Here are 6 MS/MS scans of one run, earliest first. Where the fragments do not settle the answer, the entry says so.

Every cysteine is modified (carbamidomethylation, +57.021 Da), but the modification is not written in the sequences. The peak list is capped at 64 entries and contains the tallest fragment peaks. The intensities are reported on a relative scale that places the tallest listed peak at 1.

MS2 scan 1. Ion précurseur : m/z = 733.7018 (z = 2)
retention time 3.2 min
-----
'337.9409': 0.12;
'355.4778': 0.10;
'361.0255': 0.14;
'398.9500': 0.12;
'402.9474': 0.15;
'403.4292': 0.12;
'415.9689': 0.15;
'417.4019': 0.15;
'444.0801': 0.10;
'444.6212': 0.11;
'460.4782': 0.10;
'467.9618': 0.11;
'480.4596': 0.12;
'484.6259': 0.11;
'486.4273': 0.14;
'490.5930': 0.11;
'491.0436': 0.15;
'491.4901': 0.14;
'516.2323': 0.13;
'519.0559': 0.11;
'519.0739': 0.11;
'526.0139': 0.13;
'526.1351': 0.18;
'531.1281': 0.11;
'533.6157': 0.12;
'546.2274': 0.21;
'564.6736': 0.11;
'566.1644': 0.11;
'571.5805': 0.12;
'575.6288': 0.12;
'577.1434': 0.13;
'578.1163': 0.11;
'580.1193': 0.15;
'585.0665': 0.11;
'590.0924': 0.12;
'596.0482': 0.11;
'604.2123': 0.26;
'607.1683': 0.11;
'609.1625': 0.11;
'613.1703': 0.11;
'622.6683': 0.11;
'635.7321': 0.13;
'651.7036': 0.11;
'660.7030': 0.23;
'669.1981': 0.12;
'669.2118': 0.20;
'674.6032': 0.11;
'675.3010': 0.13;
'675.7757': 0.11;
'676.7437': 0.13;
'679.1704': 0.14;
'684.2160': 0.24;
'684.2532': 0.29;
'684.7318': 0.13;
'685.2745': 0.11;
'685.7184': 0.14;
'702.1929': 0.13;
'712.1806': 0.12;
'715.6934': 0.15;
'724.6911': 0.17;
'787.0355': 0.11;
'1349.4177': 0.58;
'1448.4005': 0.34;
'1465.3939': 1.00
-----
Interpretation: not identified
Neutral mass: 1465.389 Da

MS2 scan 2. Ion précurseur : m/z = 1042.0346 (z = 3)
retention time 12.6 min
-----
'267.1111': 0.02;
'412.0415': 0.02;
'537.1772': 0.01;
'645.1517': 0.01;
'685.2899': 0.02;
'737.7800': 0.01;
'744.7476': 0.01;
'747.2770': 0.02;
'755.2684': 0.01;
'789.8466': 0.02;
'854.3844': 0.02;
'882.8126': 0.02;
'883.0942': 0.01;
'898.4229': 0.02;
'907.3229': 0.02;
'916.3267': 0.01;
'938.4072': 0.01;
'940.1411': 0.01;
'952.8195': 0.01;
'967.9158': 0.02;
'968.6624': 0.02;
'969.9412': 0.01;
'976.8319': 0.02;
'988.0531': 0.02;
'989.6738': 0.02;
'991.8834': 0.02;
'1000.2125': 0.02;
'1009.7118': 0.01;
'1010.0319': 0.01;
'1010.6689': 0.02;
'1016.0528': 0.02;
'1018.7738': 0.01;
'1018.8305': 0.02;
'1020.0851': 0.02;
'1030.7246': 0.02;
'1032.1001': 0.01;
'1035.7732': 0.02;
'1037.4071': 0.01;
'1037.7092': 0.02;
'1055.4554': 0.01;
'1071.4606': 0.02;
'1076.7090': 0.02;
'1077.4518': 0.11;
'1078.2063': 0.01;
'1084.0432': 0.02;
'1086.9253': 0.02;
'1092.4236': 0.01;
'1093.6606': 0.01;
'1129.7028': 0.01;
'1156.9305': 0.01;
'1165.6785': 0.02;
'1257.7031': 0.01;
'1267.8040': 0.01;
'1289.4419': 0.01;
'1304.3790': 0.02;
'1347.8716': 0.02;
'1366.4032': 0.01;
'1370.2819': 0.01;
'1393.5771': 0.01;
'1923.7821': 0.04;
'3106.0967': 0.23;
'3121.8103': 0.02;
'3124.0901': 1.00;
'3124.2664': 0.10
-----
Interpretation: no confident match
Neutral mass: 3123.082 Da

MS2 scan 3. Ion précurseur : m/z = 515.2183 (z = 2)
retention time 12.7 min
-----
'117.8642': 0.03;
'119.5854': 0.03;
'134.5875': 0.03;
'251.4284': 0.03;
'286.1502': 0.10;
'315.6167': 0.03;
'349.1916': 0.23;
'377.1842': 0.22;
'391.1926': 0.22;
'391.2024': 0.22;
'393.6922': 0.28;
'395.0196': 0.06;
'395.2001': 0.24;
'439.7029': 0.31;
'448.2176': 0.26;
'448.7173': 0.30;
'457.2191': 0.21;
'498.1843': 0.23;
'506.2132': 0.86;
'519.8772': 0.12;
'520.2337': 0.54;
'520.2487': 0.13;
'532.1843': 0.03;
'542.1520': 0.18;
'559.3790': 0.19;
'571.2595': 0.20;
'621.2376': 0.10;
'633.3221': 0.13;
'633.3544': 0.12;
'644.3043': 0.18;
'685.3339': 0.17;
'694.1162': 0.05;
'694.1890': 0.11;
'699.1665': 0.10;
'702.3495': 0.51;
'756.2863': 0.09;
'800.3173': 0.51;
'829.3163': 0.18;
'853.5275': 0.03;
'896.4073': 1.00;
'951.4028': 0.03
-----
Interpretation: QTS(ph)IETDR
Confidence in the match: 0.75
Next best: none
Neutral mass: 1028.422 Da
Fragment annotation: y3 at 391.1926, y4 at 520.2337, y5 at 633.3221, y6 at 800.3173, y6-H3PO4 at 702.3495, b5-H2O at 621.2376, p-H2O^2+ at 506.2132

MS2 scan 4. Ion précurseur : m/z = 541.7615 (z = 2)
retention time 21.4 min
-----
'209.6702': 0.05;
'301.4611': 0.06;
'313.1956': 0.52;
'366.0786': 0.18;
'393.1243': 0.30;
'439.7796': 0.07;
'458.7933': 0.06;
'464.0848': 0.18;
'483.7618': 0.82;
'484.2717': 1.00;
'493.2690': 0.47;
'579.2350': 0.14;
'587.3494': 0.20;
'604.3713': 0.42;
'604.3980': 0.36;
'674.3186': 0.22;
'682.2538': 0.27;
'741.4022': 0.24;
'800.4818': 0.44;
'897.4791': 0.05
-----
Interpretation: unidentified
Neutral mass: 1081.508 Da

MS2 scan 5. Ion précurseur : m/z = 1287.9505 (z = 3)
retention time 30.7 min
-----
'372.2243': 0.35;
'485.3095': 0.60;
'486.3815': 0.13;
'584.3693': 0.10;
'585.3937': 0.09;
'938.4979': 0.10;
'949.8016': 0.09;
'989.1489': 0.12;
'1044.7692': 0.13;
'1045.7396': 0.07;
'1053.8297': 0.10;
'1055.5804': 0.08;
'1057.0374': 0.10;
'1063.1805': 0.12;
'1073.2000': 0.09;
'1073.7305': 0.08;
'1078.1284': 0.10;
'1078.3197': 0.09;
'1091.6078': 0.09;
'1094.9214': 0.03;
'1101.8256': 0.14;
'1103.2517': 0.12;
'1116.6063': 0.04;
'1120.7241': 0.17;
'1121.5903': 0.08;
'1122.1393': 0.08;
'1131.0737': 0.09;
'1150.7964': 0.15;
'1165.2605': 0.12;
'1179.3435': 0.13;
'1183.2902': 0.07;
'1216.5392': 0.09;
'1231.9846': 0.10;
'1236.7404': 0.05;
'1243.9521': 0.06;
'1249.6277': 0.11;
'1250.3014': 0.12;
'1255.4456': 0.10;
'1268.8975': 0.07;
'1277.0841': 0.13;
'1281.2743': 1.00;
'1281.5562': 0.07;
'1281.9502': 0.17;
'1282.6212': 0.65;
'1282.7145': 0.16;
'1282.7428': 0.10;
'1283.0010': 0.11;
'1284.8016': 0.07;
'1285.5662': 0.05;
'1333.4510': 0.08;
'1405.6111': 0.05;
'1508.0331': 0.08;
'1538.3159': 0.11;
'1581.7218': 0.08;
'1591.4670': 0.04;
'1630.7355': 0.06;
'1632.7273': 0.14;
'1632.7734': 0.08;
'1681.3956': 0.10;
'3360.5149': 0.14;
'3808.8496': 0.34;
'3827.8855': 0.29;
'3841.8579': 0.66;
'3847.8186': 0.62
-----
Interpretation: no confident match
Neutral mass: 3860.830 Da

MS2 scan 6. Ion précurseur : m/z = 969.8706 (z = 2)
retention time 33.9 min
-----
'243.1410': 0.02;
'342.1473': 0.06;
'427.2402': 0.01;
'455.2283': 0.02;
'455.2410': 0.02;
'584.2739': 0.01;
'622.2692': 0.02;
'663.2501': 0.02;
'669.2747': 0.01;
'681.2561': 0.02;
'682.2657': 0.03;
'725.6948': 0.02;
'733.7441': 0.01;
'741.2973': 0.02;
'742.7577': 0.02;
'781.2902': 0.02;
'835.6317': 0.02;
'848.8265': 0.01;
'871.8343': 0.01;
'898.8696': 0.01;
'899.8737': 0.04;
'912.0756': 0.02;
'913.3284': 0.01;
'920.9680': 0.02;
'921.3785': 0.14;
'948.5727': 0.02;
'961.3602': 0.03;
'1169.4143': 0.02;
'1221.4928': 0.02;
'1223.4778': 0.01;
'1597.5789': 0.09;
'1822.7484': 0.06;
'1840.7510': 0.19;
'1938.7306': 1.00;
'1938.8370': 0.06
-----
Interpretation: unknown
Neutral mass: 1937.727 Da

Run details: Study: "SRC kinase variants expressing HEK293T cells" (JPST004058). Origin (species): Homo sapiens. Sample conditions: strain: HEK293T; material: cell lysate; extract: TiO2 phosphopeptide enrichment. The proteins underwent trypsin digestion.